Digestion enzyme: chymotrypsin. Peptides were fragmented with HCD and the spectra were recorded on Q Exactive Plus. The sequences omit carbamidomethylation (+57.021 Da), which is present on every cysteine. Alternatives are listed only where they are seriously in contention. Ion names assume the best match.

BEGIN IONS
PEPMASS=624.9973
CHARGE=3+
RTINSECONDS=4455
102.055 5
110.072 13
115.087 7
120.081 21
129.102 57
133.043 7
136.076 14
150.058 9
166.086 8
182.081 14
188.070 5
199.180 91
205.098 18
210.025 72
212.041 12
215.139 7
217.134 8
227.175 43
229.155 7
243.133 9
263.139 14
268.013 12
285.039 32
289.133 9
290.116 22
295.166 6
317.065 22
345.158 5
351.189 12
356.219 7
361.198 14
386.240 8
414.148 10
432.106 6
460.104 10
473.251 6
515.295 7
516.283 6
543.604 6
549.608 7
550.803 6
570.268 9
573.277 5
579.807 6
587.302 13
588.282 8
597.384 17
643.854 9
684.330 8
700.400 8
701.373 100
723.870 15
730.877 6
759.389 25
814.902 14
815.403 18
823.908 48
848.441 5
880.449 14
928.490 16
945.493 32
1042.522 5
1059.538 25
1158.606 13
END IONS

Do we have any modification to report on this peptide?
No, none.

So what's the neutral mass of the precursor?
The calculation (m/z − 1.00728) × 3 returns 1871.970 Da.

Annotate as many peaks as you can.
E immonium at 102.055 | F immonium at 120.081 | C(cam) immonium at 133.043 | a2 at 199.180 | y1 at 205.098 | internal-LE-CO at 215.139 | b2 at 227.175 | internal-LE at 243.133 | internal-CK at 289.133 | y5 2+ at 351.189 | b3 at 356.219 | y2 at 361.198 | y7 2+ at 473.251 | y13 3+ at 549.608 | y9 2+ at 579.807 | y14 3+ at 587.302 | y10 2+ at 643.854 | y5 at 701.373 | y11 2+ at 723.870 | y12 2+ at 759.389 | y13-H2O 2+ at 814.902 | y13-NH3 2+ at 815.403 | y13 2+ at 823.908 | y6 at 848.441 | y14 2+ at 880.449 | b8 at 928.490 | y7 at 945.493 | y8 at 1059.538 | y9 at 1158.606

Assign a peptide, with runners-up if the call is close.
LLEACKVNPFPKDRW
Confidence: 99%
Close rivals: none